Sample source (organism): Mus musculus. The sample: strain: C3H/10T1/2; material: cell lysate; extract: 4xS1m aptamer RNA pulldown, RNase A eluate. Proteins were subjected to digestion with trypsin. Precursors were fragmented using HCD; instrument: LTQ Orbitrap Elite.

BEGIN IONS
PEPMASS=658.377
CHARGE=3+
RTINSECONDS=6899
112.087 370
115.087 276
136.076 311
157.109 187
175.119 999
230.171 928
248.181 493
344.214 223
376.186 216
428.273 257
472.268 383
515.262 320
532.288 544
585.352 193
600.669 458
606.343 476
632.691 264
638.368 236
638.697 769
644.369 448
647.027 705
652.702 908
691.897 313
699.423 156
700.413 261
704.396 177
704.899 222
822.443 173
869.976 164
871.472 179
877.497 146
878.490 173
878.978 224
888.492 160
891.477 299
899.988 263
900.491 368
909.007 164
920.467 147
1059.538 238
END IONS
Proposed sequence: [+229.1629]-NQLRRPQYRPPYR (confidence 90%)
Modified residues: a TMT 6/10/11-plex tag on the N-terminus; Elemental formula: C85[13C]4H142N29[15N]O21; Calculated monoisotopic mass: 1972.1070 Da; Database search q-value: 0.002; Protein's organism: Mus musculus
Assignments: y1 (175.119), cleaved tag (230.171), p-NH3³⁺ (652.702), y4 (532.288), b2 (472.268), immonium R-NH3 (112.087), b12²⁺ 13C (900.491), y4-NH3 (515.262), immonium Y (136.076), b12-NH3²⁺ (891.477), b12²⁺ (899.988), y8-NH3 (1059.538), b1 (344.214), b3 (585.352), y1-H2O (157.109)